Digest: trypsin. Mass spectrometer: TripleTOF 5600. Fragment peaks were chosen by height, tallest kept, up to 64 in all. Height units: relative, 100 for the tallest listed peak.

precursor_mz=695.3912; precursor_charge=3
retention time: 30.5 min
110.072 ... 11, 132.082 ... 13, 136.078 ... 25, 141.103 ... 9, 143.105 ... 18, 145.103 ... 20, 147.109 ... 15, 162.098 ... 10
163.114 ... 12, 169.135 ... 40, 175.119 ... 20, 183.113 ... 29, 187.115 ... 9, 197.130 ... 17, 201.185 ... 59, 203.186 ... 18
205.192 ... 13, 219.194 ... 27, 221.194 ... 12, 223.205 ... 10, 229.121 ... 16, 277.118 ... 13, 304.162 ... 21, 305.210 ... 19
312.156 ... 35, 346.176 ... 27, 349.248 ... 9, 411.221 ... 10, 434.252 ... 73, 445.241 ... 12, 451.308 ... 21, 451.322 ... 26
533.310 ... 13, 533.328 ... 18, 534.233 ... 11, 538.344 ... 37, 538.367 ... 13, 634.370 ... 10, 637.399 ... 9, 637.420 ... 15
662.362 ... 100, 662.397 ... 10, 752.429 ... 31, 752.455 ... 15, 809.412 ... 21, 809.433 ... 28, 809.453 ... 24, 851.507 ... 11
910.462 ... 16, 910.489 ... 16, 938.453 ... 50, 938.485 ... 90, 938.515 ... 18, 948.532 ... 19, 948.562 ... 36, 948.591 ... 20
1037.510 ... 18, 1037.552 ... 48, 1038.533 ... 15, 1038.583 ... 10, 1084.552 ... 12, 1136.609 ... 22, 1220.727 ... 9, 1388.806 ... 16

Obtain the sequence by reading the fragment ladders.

The 3+ precursor ion, m/z 695.3912, has neutral mass 2083.152 Da.

y series, reading in from the C-terminus, initial value water plus a proton (19.018):
y1 451.322: +432.304 = K(+304.21)
y2 538.344: +87.022 = S
y3 637.420: +99.076 = V
y4 752.455: +115.035 = D
y5 851.507: +99.052 = V
y6 948.562: +97.055 = P
MH+ - last y ion: 1135.60 = an unread stretch

Take a proton (1.007) as the start and read the b series from the N-terminus:
b1 434.252: +433.245 = E with the terminal +304.21
b2 533.328: +99.076 = V
b3 662.362: +129.034 = E
b4 809.433: +147.071 = F
b5 938.485: +129.052 = E
b6 1037.552: +99.067 = V
b7 1136.609: +99.057 = V

Spectrum assigned to (+304.21)-EVEFEVVPVDVSK(+304.21) (calc. 2083.166 Da).

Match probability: 0.99
Interpreted peaks: 662.36 -> b3 | 938.49 -> b5 | 434.25 -> b1 | 1037.55 -> b6 | 538.34 -> y2 | 948.56 -> y6 | 312.16 -> internal-PVD | 809.43 -> b4 | 451.32 -> y1 | 1136.61 -> b7 | 305.21 -> whole tag | 533.33 -> b2 | 752.46 -> y4 | 637.42 -> y3 | 851.51 -> y5 | 411.22 -> internal-VPVD | 634.37 -> a3